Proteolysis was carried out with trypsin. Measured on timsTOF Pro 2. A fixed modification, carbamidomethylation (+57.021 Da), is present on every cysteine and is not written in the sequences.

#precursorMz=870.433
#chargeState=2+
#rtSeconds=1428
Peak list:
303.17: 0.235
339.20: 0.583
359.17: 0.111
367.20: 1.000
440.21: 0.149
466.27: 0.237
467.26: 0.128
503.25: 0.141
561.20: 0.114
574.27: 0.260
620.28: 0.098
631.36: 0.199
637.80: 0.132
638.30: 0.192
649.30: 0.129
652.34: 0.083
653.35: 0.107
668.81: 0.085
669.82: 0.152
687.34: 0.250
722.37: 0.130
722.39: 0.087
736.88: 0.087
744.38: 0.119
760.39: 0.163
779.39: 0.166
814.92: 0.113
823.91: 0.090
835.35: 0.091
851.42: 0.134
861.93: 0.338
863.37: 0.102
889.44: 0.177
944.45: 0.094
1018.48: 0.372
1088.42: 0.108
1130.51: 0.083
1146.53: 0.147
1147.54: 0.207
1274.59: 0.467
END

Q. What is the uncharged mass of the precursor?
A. Using (m/z − 1.00728) × 2, the mass is 1738.851 Da.

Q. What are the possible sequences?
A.
1) [Glu->pyro-Glu]-EAALVQQEEEKAEQR: 90%

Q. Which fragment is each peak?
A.
m/z 303.17: y2+
m/z 367.20: b4+
m/z 466.27: b5+
m/z 503.25: y4+
m/z 631.36: y5+
m/z 637.80: y10++
m/z 638.30: y10++ isotope
m/z 687.34: y11++
m/z 722.39: b7+
m/z 760.39: y6+
m/z 779.39: y13++
m/z 814.92: y14++
m/z 851.42: b8+
m/z 861.93: p-NH3++
m/z 889.44: y7+
m/z 1018.48: y8+
m/z 1146.53: y9+
m/z 1147.54: y9+ isotope
m/z 1274.59: y10+